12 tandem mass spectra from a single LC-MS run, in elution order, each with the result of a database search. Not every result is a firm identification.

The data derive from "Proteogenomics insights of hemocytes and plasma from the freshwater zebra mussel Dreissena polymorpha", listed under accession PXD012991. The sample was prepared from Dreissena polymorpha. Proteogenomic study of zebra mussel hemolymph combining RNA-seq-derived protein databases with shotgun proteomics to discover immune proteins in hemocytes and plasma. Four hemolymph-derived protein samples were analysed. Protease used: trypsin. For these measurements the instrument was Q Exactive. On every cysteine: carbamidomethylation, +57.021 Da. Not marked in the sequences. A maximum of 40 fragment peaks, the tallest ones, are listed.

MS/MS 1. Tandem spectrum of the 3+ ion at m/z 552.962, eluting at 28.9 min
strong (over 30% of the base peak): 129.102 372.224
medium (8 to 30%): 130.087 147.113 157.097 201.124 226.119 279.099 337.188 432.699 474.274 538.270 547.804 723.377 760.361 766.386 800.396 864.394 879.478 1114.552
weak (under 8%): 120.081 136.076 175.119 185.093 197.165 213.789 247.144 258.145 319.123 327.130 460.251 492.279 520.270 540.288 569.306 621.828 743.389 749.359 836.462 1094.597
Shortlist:
  K[+43.0058]YDLPEKRPDPQK [35%]
Peaks accounted for:
  129.102 y1-H2O
  130.087 y1-NH3
  136.076 imm(Y)
  147.113 y1
  258.145 y2-NH3
  372.224 y3
  547.804 y9^2
  723.377 y6-NH3
  743.389 y12^2
  1094.597 y9

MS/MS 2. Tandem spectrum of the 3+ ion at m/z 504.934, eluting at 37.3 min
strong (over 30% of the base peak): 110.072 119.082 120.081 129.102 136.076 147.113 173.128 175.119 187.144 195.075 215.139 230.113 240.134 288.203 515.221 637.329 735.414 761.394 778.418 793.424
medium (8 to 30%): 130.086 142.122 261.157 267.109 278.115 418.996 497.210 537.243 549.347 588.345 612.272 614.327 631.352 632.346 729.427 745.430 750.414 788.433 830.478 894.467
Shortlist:
  ENRDPITNLK[+43.0058]NR [30%]
Peaks accounted for:
  175.119 y1
  497.210 b4-H2O
  515.221 b4
  612.272 b5
  788.433 y6

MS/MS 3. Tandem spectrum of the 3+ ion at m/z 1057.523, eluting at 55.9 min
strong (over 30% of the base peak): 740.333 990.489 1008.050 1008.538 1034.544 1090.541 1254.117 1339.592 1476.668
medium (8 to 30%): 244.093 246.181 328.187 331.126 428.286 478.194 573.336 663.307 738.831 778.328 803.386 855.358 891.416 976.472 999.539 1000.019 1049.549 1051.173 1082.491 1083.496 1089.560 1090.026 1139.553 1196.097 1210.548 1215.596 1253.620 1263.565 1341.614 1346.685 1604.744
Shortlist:
  FSNEGKDLVVQFTVKHEQNIDCGGGYVK selected as M+2 [99%]
Formula: C139H214N38O45S | Theoretical neutral mass: 3167.5346 Da | Explained intensity: 62% | Organism: Dreissena polymorpha
Peaks accounted for:
  244.093 internal NE
  246.181 y2
  328.187 internal DLV
  331.126 internal SNE
  478.194 b4
  663.307 b6
  738.831 y13^2
  740.333 y7
  778.328 b7
  855.358 y8
  891.416 b8
  976.472 y17^2
  990.489 b9
  1051.173 precursor-NH3^3
  1082.491 y10
  1083.496 y10 iso1
  1089.560 b10
  1090.026 y19^2
  1139.553 y20^2
  1196.097 y21^2
  1210.548 y11
  1253.620 y22^2
  1254.117 y22^2 iso1
  1339.592 y12
  1346.685 b12-H2O
  1476.668 y13
  1604.744 y14

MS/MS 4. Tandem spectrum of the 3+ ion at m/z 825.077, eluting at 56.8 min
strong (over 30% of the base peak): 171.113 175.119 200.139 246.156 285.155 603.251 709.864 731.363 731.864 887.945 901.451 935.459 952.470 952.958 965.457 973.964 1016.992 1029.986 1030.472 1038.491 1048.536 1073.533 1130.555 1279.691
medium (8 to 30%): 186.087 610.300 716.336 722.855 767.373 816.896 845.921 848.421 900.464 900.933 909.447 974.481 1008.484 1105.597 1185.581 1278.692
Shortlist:
  VANLEEQLDLETK[+43.0058]ERNNMQR [30%]
Peaks accounted for:
  171.113 b2
  175.119 y1
  285.155 b3
  610.300 y9^2
  722.855 y11-NH3^2
  731.363 y11^2
  731.864 y11^2 iso1
  900.933 y14-NH3^2
  909.447 y14^2
  965.457 y15-NH3^2
  973.964 y15^2
  1029.986 y16-NH3^2
  1038.491 y16^2

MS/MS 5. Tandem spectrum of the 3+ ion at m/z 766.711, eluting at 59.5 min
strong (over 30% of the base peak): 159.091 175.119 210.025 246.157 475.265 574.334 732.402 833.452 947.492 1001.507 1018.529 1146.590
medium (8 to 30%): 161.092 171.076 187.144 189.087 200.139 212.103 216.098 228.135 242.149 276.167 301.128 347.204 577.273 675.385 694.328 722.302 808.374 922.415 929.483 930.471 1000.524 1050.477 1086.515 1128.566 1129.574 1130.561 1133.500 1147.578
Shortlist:
  TSTDK[+43.0058]YWNLQANTGTVQATR [90%]
Formula: C97H152N30O35 | Theoretical neutral mass: 2297.1036 Da | Explained intensity: 73% | Organism: Dreissena polymorpha
Peaks accounted for:
  159.091 imm(W)
  161.092 a2
  171.076 b2-H2O
  175.119 y1
  189.087 b2
  200.139 internal NL-CO
  216.098 internal NT
  228.135 internal NL
  242.149 internal LQ
  276.167 y2
  301.128 internal WN
  347.204 y3
  475.265 y4
  574.334 y5
  675.385 y6
  722.302 b6-NH3
  732.402 y7
  833.452 y8
  929.483 y9-H2O
  930.471 y9-NH3
  947.492 y9
  1000.524 y10-H2O
  1001.507 y10-NH3
  1018.529 y10
  1146.590 y11

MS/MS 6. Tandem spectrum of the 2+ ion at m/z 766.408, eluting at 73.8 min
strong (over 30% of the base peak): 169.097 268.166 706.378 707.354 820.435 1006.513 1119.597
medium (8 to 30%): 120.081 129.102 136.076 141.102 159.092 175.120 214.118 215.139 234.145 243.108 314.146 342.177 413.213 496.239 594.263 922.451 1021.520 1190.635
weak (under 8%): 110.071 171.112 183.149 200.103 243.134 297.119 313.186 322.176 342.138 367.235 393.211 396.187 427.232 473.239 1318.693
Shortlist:
  ELPAVVSEPIFDSK selected as M+1 [90%]
Formula: C70H111N15O23 | Theoretical neutral mass: 1529.7977 Da | Explained intensity: 29% | Organism: Dreissena polymorpha
Peaks accounted for:
  120.081 imm(F)
  129.102 y1-H2O
  215.139 a2
  234.145 y2
  243.134 b2
  268.166 internal PAV
  322.176 b3-H2O
  367.235 internal PAVV
  393.211 b4-H2O
  473.239 internal PIFD
  496.239 y4
  706.378 y6
  922.451 y8
  1021.520 y9

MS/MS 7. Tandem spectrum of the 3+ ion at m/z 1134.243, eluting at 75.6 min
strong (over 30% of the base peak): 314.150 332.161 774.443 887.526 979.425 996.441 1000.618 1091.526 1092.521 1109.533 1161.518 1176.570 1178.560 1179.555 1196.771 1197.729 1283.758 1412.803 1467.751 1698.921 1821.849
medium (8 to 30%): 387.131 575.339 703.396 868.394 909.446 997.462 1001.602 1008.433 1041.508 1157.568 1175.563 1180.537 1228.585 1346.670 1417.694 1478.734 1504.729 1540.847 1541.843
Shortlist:
  QAGHSAASSAGALSPSSSFSAQESPVLLAQIDSLK selected as M+1 [90%]
Formula: C145H235N41O53 | Theoretical neutral mass: 3398.6954 Da | Explained intensity: 49% | Organism: Dreissena polymorpha
Peaks accounted for:
  575.339 y5
  703.396 y6
  774.443 y7
  868.394 b10
  887.526 y8
  979.425 b12-NH3
  996.441 b12
  1000.618 y9
  1091.526 b13-H2O
  1092.521 b13-NH3
  1109.533 b13
  1178.560 b14-H2O
  1179.555 b14-NH3
  1283.758 y12
  1412.803 y13
  1540.847 y14
  1541.843 y14 iso1
  1698.921 y16

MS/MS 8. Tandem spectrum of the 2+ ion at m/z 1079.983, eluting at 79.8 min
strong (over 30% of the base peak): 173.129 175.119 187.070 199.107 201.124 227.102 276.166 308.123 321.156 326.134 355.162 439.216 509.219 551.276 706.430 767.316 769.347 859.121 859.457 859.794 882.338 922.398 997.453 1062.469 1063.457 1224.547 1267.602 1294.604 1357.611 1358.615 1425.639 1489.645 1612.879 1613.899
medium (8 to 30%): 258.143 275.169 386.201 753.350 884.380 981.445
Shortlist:
  SLDPEQMSCILDAM[+15.9949]FEQK selected as M+1 [85%]
Formula: C90H144N22O33S3 | Theoretical neutral mass: 2156.9428 Da | Explained intensity: 28% | Organism: Dreissena polymorpha
Peaks accounted for:
  173.129 a2
  201.124 b2
  258.143 y2-NH3
  275.169 y2
  355.162 internal PEQ
  386.201 y3-H2O
  551.276 y4
  769.347 y6
  884.380 y7
  997.453 y8
  1357.611 y11
  1358.615 y11 iso1

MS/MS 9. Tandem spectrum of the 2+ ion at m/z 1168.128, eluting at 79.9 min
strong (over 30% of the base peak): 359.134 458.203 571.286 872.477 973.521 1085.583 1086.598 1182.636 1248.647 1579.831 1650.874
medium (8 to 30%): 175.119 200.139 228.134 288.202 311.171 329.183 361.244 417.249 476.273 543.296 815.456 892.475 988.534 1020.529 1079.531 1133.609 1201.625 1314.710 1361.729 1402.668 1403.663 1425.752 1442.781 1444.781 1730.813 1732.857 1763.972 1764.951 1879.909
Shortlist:
  GDWVILAHQLDITGPEIDTIK selected as M+1 [99%]
Formula: C106H168N26O33 | Theoretical neutral mass: 2333.2267 Da | Explained intensity: 64% | Organism: Dreissena polymorpha
Peaks accounted for:
  359.134 b3
  361.244 y3
  458.203 b4
  476.273 y4
  543.296 a5
  571.286 b5
  815.456 y7
  872.477 y8
  892.475 b8
  973.521 y9
  1020.529 b9
  1085.583 b20-H2O^2
  1086.598 y10
  1133.609 b10
  1201.625 y11
  1248.647 b11
  1314.710 y12
  1361.729 b12
  1425.752 y13-NH3
  1442.781 y13
  1444.781 b13-H2O
  1579.831 y14
  1650.874 y15
  1763.972 y16

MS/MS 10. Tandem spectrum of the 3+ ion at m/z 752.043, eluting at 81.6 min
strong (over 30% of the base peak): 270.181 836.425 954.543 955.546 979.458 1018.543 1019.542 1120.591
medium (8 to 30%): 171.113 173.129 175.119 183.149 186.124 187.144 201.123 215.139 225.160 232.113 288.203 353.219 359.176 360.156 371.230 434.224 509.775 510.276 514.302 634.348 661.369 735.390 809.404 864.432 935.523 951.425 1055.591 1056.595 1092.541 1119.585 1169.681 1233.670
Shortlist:
  DPFVPYPTQCLVFSEGQLR selected as M+1 [45%]
  LSTVYEYMYLRYGNNVLR [15%]
More than one peptide fits the precursor and some of the fragments.
Peaks accounted for, taking the likeliest candidate:
  175.119 y1
  288.203 y2
  360.156 b3
  836.425 y7

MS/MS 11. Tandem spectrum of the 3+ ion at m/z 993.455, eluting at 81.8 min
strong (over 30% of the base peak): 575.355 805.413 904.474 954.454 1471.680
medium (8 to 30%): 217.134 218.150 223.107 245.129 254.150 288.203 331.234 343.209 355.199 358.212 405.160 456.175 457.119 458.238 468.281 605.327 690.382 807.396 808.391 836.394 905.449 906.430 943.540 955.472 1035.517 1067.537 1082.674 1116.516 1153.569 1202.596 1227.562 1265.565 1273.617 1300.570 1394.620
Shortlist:
  LGTITPDGADVYSYEEDDMVDDPFLAK selected as M+2 [90%]
Formula: C131H194N28O49S | Theoretical neutral mass: 2975.3270 Da | Explained intensity: 38% | Organism: Dreissena polymorpha
Peaks accounted for:
  218.150 y2
  254.150 b3-H2O
  331.234 y3
  358.212 internal PFL
  456.175 internal PDGAD
  468.281 b5-H2O
  575.355 y5
  690.382 y6
  805.413 y7
  904.474 y8
  1035.517 y9
  1265.565 y11
  1394.620 y12

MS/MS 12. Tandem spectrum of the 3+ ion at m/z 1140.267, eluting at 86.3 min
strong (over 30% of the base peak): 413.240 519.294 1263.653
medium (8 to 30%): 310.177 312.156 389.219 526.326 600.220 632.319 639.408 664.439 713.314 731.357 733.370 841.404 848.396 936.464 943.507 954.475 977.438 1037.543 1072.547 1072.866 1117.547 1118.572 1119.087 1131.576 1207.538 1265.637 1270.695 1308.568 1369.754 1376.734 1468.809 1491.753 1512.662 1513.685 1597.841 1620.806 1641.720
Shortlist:
  ALLDLISESKAEVVETVEDLPEEEDLKIYK selected as M+1 [90%]
Formula: C152H249N33O55 | Theoretical neutral mass: 3416.7702 Da | Explained intensity: 52% | Organism: Dreissena polymorpha
Peaks accounted for:
  310.177 y2
  413.240 b4
  526.326 b5
  600.220 internal PEEED
  632.319 y10^2
  639.408 b6
  664.439 y5
  1037.543 y8
  1263.653 y10
  1270.695 b12
  1369.754 b13
  1376.734 y11
  1468.809 b14
  1491.753 y12
  1597.841 b15
  1620.806 y13